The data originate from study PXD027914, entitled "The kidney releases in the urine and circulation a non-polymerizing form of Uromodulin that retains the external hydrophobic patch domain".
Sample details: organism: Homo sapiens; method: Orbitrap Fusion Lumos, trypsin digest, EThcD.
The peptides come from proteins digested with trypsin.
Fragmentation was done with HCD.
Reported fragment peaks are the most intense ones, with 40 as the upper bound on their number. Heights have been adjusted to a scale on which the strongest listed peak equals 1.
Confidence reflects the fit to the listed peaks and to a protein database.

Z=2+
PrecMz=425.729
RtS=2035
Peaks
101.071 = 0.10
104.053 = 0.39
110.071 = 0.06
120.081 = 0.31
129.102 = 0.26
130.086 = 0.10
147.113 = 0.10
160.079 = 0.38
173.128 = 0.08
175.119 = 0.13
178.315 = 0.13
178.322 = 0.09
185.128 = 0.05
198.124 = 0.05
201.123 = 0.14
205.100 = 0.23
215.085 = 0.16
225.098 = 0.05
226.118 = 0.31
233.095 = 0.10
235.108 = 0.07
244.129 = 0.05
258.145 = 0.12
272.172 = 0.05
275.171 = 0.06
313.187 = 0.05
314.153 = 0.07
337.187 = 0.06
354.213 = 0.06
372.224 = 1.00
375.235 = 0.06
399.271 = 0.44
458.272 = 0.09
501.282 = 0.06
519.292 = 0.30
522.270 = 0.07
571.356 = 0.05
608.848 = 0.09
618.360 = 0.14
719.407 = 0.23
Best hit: MTVFPQK, confident, 99%
Calculated monoisotopic mass: 849.4419 Da | Share of listed intensity explained: 69% | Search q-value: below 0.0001 | Observed mass: 849.443 Da
Ions assigned: 101.071 -> imm(Q); 104.053 -> imm(M); 120.081 -> imm(F); 129.102 -> y1-H2O; 130.086 -> y1-NH3; 147.113 -> y1; 173.128 -> int(TV-CO); 198.124 -> int(PQ-CO); 201.123 -> int(TV); 205.100 -> a2; 215.085 -> b2-H2O; 226.118 -> int(PQ); 233.095 -> b2; 258.145 -> y2-NH3; 275.171 -> y2; 314.153 -> b3-H2O; 354.213 -> y3-H2O; 372.224 -> y3; 501.282 -> y4-H2O; 519.292 -> y4; 618.360 -> y5; 719.407 -> y6